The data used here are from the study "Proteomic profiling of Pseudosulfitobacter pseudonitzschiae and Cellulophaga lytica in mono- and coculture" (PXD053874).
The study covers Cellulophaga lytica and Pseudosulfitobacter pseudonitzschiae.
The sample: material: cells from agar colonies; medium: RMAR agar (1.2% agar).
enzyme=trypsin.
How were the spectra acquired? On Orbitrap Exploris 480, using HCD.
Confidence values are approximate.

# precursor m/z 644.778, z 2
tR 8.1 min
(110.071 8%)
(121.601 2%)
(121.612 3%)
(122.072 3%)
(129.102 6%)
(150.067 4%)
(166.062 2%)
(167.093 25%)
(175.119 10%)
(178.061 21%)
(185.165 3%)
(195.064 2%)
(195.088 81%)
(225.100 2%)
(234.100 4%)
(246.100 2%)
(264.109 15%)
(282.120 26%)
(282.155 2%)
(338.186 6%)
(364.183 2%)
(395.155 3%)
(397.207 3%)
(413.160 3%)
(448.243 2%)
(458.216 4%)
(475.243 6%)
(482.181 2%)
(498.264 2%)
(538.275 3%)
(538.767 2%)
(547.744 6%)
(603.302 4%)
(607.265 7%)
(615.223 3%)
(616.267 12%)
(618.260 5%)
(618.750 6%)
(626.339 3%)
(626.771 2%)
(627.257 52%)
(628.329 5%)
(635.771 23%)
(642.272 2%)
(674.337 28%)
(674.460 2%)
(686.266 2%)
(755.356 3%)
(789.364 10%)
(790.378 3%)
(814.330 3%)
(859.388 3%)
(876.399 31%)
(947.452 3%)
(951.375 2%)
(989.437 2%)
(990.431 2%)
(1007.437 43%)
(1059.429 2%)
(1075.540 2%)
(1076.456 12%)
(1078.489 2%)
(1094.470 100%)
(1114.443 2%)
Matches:
1. GHSMSDAQHYR (very strong, 99%)
Molecular formula: C52H77N19O18S; Monoisotopic mass: 1287.5415 Da; Matched intensity: 74%; Backbone bonds with an ion: 10 of 10; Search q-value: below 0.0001; Source protein: Pyruvate dehydrogenase E1 component subunit alpha (pdhA, F0REB7); Protein's organism: Cellulophaga lytica; Neutral mass: 1287.541 Da; Stretches of unproven order: none
Fragment assignments:
imm(H)	110.071
a2	167.093
y1	175.119
b2	195.088
HS internal	225.100
b3-H2O	264.109
b3	282.120
y2	338.186
b4-H2O	395.155
b4	413.160
y3-NH3	458.216
y3	475.243
b5-H2O	482.181
y9++	547.744
y4	603.302
y10-H2O++	607.265
b6	615.223
y10++	616.267
prec-H2O++	635.771
y5	674.337
b7	686.266
y6	789.364
y7	876.399
b9	951.375
y8-H2O	989.437
y8	1007.437
y9-H2O	1076.456
y9	1094.470
b10	1114.443